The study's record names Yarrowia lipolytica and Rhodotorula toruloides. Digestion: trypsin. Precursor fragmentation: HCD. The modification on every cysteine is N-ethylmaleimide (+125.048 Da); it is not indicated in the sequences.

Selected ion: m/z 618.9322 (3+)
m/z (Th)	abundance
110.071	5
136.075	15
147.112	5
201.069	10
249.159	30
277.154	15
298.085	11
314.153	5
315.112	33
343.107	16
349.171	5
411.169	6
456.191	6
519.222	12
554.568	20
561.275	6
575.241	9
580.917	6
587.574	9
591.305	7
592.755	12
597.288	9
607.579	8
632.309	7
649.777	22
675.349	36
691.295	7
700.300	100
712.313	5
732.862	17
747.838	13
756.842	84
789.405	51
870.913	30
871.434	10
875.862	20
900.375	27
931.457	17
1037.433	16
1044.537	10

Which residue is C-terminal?
Lysine, written K.

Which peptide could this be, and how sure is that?
NCLTNFHGMDFTSDK
Posterior probability: 0.99

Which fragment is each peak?
110.07 H immonium, 147.11 y1, 315.11 a2, 343.11 b2, 349.17 y3, 456.19 b3, 519.22 y9^2, 580.92 y14^3, 592.76 y10^2, 597.29 y5, 649.78 y11^2, 691.30 y12-18^2, 700.30 y12^2, 712.31 y6, 747.84 y13-18^2, 756.84 y13^2, 900.38 y8, 1037.43 y9
Probably mixed in: IYLDPAHLGEIANANSR (3+, m/z 618.65): 277.15 b2, 561.28 y5, 632.31 y6, 931.46 y9, 1044.54 y10